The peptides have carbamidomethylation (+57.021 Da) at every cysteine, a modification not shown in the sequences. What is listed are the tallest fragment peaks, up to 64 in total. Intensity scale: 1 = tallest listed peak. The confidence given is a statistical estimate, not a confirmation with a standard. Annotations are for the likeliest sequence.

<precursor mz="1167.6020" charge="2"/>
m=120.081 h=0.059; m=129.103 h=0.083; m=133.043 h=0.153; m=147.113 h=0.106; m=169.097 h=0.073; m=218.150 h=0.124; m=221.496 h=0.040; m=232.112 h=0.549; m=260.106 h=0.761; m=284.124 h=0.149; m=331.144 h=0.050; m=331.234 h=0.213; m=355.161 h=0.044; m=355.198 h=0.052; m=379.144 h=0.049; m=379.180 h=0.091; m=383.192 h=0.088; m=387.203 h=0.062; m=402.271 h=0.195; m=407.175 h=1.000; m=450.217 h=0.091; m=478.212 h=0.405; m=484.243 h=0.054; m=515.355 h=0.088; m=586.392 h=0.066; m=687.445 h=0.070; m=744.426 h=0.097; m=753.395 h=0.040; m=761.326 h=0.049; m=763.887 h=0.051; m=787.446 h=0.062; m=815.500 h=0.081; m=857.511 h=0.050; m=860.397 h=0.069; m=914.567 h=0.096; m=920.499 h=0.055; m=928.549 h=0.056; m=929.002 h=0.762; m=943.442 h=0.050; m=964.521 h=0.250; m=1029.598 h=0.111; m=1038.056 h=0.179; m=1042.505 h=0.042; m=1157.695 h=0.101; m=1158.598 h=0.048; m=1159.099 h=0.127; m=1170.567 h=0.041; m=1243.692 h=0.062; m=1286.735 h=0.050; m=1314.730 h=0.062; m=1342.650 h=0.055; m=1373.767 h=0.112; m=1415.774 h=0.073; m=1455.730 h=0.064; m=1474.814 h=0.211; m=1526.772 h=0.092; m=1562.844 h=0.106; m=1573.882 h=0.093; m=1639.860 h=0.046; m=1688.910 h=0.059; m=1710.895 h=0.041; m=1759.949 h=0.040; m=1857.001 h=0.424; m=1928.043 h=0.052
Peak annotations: y1 147.113, y2 218.150, y3 331.234, y4 402.271, y5 515.355, y6 586.392, y7 687.445, y8 815.500, y9 914.567, y10 1029.598, y11 1157.695, y12 1286.735, y13 1373.767, y14 1474.814, y15 1573.882, y15 2+ 787.446, y16 1688.910, y17 1759.949, y18 1857.001, y18 2+ 929.002, y19 1928.043, y19 2+ 964.521, y20 2+ 1038.056, b2 260.106, b3 407.175, b4 478.212, b7 761.326, b8 860.397, y1-H2O 129.103, b9-H2O 943.442, a1 133.043, a2 232.112, a3 379.180, a4 450.217, parent-H2O 2+ 1158.598, parent-NH3 2+ 1159.099, int(AP) 169.097, int(PAD) 284.124, int(APAD) 355.161, int(PADV) 383.192, int(FAPA) 387.203, int(PADVT) 484.243, F immonium 120.081
Possible peptides:
#1 CVFAPADVTSEKDVQTALALAK: 99%
Chemical formula: C102H168N26O34S
Mass error: -1.8 ppm
Protein's organism: Homo sapiens
Measured neutral mass: 2333.189 Da
Stretches of unproven order: C1-V2

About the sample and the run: Species sampled: Homo sapiens. Precursor fragmentation: HCD.